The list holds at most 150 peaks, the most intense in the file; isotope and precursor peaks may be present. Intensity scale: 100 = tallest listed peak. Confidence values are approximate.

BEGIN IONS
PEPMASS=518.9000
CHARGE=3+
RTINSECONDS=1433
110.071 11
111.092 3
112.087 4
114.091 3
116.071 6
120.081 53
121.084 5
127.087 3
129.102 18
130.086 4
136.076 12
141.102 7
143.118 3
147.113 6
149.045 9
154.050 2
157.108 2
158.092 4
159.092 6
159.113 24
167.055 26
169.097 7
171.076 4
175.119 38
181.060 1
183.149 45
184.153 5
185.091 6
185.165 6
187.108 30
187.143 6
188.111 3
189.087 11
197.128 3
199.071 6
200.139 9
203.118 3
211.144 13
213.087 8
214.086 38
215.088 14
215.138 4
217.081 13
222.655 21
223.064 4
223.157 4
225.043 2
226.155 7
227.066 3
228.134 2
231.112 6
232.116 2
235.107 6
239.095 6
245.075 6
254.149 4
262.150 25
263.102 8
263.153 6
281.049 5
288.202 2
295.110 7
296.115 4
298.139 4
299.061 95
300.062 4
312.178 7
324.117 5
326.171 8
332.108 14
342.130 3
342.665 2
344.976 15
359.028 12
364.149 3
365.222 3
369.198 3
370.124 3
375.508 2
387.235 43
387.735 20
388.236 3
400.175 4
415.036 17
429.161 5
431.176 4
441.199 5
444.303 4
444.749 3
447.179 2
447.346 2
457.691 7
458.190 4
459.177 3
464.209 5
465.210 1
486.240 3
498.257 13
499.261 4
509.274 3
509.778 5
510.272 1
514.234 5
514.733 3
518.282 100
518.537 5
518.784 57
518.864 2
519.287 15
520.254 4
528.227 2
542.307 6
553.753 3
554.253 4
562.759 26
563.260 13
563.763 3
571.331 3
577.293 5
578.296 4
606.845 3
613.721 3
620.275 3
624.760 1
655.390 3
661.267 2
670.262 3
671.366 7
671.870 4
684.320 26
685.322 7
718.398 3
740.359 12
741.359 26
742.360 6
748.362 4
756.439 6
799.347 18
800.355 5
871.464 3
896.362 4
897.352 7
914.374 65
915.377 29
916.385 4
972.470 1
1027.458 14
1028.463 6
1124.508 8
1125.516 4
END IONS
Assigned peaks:
m/z 914.374: y7
m/z 175.119: y1
m/z 187.108: b2
m/z 915.377: y7 M+1
m/z 562.759: y9++
m/z 684.320: y5
m/z 159.113: a2
m/z 799.347: y6
m/z 332.108: SED internal
m/z 1027.458: y8
m/z 563.260: y9++ M+1
m/z 498.257: y3
m/z 110.071: immonium H
m/z 1124.508: y9
m/z 326.171: DPI internal
m/z 312.178: y2
m/z 457.691: y7++
m/z 685.322: y5 M+1
m/z 897.352: y7-NH3
m/z 169.097: b2-H2O
m/z 159.092: immonium W
m/z 1028.463: y8 M+1
m/z 441.199: DPIN(deam) internal
m/z 324.117: EDP-H2O internal
m/z 800.355: y6 M+1
m/z 429.161: SEDP internal
m/z 514.234: y8++
m/z 916.385: y7 M+2
m/z 458.190: y7++ M+1
m/z 499.261: y3 M+1
m/z 1125.516: y9 M+1
m/z 112.087: immonium R-NH3
m/z 431.176: b4
m/z 896.362: y7-H2O
m/z 298.139: b3-H2O
m/z 400.175: y6++
m/z 158.092: y1-NH3
m/z 554.253: y9-H2O++ M+1
m/z 620.275: y10++
m/z 553.753: y9-H2O++
m/z 563.763: y9++ M+2
m/z 514.733: y8++ M+1
m/z 342.130: EDP internal
m/z 188.111: b2 M+1
m/z 528.227: b5
m/z 342.665: y5++
m/z 157.108: y1-H2O
Candidate peptides:
1. VSEDPIN(deam)DGEWHR, 99%
Modified residues: deamidation on N7; Molecular formula: C66H95N19O25; Error: +2.3 ppm; Intensity explained: 31%; Bond coverage: 10 of 12; Protein: Basement membrane-specific heparan sulfate proteoglycan core protein (HSPG2, P98160); Taxon: Homo sapiens

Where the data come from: Species: Homo sapiens. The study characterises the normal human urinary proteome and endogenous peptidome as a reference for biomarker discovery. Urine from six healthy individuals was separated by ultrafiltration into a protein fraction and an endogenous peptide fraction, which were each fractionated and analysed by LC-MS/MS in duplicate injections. The sample: material: urine; clinical group: healthy; extract: protein fraction (ultrafiltration retentate, digested); fraction: fraction 6; method: LC-MS/MS, Q Exactive. Fragmentation was carried out by HCD.